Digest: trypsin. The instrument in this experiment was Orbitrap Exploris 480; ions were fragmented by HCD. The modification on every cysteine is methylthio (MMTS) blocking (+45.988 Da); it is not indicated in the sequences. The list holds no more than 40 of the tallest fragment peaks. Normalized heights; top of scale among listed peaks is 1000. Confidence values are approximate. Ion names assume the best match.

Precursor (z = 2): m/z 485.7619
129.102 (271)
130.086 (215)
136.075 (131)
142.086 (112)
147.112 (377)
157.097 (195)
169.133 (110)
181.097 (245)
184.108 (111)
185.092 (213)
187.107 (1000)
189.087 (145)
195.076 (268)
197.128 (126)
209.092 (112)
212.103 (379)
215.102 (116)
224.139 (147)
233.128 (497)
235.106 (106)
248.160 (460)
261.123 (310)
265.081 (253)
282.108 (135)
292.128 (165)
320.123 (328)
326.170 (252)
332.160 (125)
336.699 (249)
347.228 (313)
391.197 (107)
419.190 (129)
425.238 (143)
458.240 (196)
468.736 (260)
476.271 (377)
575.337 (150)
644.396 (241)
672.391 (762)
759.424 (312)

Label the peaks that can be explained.
129.10: y1-H2O
130.09: y1-NH3
147.11: y1
157.10: internal PS-CO
169.13: internal PV-CO
184.11: a2
185.09: internal PS
195.08: b2-NH3
197.13: internal PV
212.10: b2
248.16: y2
282.11: b3-NH3
326.17: internal PVE
336.70: y6^2+
347.23: y3
425.24: internal PVEV
476.27: y4
575.34: y5
672.39: y6
759.42: y7

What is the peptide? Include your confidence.
NPSPVEVTK
Est. probability: 99%